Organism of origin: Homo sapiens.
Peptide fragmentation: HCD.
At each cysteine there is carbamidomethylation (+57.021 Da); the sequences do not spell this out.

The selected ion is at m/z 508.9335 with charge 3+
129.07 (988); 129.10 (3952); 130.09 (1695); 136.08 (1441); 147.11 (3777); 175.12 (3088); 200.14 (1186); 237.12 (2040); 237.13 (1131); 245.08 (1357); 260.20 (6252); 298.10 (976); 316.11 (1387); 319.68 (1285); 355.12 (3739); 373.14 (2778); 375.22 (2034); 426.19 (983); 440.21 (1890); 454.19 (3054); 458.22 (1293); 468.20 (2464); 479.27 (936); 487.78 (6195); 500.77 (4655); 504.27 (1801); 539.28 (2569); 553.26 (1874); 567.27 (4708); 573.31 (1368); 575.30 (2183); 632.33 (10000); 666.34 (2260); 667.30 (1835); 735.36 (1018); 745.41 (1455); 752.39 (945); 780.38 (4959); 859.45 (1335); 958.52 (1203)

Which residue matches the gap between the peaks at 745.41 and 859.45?
Observed difference: 114.04. Matching residue: asparagine (N). Residue mass: 114.04.

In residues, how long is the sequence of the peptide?
It contains 14 residues.

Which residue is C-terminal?
Lysine [K].

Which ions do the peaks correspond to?
129.07  internal-GA
129.10  y1-H2O
130.09  y1-NH3
147.11  y1
237.13  internal-HV
245.08  internal-ED
260.20  y2
298.10  internal-CH
316.11  internal-AED
355.12  internal-GCH
373.14  internal-GAED
375.22  y3
440.21  a4
454.19  internal-GCHV
468.20  b4
504.27  y4
539.28  a5
567.27  b5
575.30  y5
632.33  y6
666.34  b6
745.41  y7
752.39  a7
780.38  b7
859.45  y8
958.52  y9

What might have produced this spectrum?
1. IGCHVVNIGAEDLK (prob. 0.99)

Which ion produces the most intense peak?
m/z 632.33 is due to y6, that is, the last 6 residues (GAEDLK), charge 1+.

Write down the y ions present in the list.
y1, y2, y3, y4, y5, y6, y7, y8 and y9.

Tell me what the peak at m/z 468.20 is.
The ion at m/z 468.20 is b4, corresponding to the first 4 residues (IGCH), charge 1+.

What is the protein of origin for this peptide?
Plastin-2 (LCP1, P13796), residues 204 to 217.